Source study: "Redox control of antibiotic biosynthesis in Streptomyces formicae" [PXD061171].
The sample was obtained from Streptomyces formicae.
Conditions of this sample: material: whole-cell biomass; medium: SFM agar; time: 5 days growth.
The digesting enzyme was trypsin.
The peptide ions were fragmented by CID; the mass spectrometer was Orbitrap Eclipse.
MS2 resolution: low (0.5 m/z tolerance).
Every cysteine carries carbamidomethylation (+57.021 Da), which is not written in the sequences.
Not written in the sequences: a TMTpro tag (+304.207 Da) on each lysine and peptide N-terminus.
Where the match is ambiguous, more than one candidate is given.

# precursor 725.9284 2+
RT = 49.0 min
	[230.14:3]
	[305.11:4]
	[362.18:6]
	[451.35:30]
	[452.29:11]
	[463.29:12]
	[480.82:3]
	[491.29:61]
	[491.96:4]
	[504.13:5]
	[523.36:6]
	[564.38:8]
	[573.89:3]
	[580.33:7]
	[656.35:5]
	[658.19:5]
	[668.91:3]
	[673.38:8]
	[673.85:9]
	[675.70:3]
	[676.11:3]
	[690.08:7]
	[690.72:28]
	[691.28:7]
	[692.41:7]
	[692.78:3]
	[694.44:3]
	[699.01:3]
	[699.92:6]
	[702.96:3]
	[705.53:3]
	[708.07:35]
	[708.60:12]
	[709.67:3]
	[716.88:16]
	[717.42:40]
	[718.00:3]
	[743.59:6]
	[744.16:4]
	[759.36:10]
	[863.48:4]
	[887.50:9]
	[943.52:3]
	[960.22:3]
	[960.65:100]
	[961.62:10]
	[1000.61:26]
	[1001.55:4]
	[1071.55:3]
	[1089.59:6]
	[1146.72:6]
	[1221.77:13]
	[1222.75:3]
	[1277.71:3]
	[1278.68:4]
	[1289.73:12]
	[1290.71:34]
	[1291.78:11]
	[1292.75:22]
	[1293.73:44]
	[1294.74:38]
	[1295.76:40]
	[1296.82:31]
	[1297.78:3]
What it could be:
* GEPGNQLK | 99%
Mods: only the fixed ones
Chemical formula: C51[13C]14H109N13[15N]4O19
Precursor error: -1.0 ppm
Intensity explained: 43%
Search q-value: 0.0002
Protein match: Protein translocase subunit SecA (secA, A0A291Q9L4)
Location: 247-254
Residues whose order the peaks leave open: G4-N5
Ions assigned: b1 362.18 | y1 451.35 | y1 isotope 452.29 | a2 463.29 | y6++ 480.82 | b2 491.29 | y2 564.38 | y3 692.41 | prec-H2O++ 717.42 | b5 759.36 | y5 863.48 | b6 887.50 | y6-NH3 943.52 | y6 960.65 | y6 isotope 961.62 | b7 1000.61 | b7 isotope 1001.55 | y7-H2O 1071.55 | y7 1089.59